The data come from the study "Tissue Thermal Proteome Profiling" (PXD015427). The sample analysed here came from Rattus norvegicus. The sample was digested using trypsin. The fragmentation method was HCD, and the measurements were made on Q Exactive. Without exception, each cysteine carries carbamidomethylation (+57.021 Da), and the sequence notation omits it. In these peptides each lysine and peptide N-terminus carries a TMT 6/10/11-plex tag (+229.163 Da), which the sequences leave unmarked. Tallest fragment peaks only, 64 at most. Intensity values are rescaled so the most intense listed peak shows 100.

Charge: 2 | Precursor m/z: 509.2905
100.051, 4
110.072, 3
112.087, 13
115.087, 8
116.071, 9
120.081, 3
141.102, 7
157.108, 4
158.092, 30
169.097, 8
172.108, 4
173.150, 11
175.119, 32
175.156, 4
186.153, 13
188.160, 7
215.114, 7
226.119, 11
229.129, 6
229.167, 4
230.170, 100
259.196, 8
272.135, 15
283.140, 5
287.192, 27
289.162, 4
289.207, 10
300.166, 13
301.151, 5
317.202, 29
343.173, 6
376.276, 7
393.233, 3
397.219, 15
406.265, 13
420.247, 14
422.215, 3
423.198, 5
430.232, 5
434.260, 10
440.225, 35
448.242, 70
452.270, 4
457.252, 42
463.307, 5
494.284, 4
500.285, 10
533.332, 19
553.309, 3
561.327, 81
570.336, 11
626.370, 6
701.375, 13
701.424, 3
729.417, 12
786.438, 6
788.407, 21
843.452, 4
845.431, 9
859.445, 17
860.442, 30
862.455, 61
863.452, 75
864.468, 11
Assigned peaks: y1 +R = 175.12 | y3 +GG = 289.16 | y5 +PA = 457.25 | y5 2+ = 229.13 | y6 +I = 570.34 | y7 +M = 701.38 | b1 +S = 317.20 | b2 +M = 448.24 | b3 +I = 561.33 | b5 +PA = 729.42 | b6 +G = 786.44 | b7 +G = 843.45 | y1-H2O = 157.11 | y1-NH3 = 158.09 | y2-NH3 = 215.11 | y3-NH3 = 272.14 | y4-NH3 = 343.17 | y5-NH3 = 440.23 | y6-NH3 = 553.31 | b2-H2O = 430.23 | a1 = 289.21 | a2 = 420.25 | a3 = 533.33 | a5 = 701.42 | parent-H2O 2+ = 500.29 | internal PA-CO = 141.10 | internal PA = 169.10 | internal PAG = 226.12 | internal PAGG = 283.14 | R-NH3 immonium = 112.09 | whole tag = 230.17
Candidate peptides:
* SMIPAGGR, 0.99
Modifications: only the fixed ones
Precursor mass error: +2.4 ppm
Backbone bonds with an ion: 6 of 7
Taxon: Rattus norvegicus
Precursor neutral mass: 1016.566 Da